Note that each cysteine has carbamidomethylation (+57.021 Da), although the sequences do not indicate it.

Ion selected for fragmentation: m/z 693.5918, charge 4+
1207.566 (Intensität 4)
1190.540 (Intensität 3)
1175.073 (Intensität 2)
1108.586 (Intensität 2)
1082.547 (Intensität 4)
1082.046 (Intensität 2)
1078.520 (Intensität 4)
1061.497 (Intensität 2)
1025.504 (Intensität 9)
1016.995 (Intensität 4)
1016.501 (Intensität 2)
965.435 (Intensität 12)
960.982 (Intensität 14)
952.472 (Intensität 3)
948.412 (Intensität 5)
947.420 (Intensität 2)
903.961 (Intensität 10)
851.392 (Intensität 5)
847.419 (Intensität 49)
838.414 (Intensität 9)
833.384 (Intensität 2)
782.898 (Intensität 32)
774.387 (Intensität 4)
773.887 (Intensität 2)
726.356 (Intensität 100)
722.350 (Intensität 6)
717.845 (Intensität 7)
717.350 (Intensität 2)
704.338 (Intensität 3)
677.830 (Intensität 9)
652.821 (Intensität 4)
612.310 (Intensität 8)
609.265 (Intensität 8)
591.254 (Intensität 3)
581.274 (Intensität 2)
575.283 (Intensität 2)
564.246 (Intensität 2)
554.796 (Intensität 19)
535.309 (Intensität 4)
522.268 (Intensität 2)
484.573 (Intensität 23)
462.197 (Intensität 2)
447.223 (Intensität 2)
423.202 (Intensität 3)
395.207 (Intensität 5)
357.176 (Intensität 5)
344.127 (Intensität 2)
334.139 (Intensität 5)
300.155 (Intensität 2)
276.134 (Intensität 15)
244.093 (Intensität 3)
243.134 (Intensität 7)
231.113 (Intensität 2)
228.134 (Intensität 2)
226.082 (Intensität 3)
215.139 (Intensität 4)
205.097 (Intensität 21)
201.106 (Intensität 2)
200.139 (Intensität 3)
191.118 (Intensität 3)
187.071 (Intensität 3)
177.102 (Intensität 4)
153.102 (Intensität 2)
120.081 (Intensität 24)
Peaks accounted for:
| m/z | ion |
|---|---|
| 726.356 | y12++ |
| 847.419 | y14++ |
| 782.898 | y13++ |
| 120.081 | immonium F |
| 484.573 | y12+++ |
| 205.097 | b2+ |
| 554.796 | y9++ |
| 276.134 | b3+ |
| 960.982 | y16++ |
| 965.435 | b9+ |
| 903.961 | y15++ |
| 1025.504 | y17++ |
| 677.830 | y11++ |
| 838.414 | y14-H2O++ |
| 612.310 | y10++ |
| 609.265 | b6+ |
| 717.845 | y12-NH3++ |
| 243.134 | int. EI |
| 722.350 | b7+ |
| 357.176 | int. IEN |
| 851.392 | b8+ |
| 948.412 | b9-NH3+ |
| 334.139 | int. FGE |
| 395.207 | a4+ |
| 535.309 | y4+ |
| 1016.995 | y17-NH3++ |
| 215.139 | int. EI-CO |
| 1078.520 | b10+ |
| 1207.566 | b11+ |
| 1082.547 | y18++ isotope |
| 177.102 | a2+ |
| 774.387 | y13-NH3++ |
| 704.338 | b7-H2O+ |
| 200.139 | int. NI-CO |
| 244.093 | int. EN |
| 952.472 | y16-NH3++ |
| 591.254 | b6-H2O+ |
| 187.071 | int. GE |
| 423.202 | b4+ |
| 1190.540 | b11-NH3+ |
| 226.082 | int. EN-H2O |
| 1082.046 | y18++ |
| 300.155 | int. GEI |
| 228.134 | int. NI |
| 773.887 | y13-H2O++ |
| 581.274 | a6+ |
| 522.268 | y13+++ |
| 717.350 | y12-H2O++ |
| 947.420 | b9-H2O+ |
| 1061.497 | b10-NH3+ |
| 1016.501 | y17-H2O++ |
| 833.384 | b8-H2O+ |
| 1175.073 | y20++ |
| 344.127 | int. PMD |
| 1108.586 | y9+ |
| 447.223 | int. FGEI |
Proposed sequence: FGAFGEIENIELPMDTKTNERRGF (prob. 99%)
Modified residues: none; Backbone bonds with an ion: 14 of 23; Protein: Heterogeneous nuclear ribonucleoprotein D-like (HNRNPDL, O14979); Residues: 253-276; Protein's organism: Homo sapiens

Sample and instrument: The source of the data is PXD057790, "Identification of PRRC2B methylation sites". Sample source (organism): Homo sapiens. Sample conditions: strain: HEK 293T; extract: chymotrypsin digest. Digest: chymotrypsin. Mass spectrometer Q Exactive, fragmentation HCD.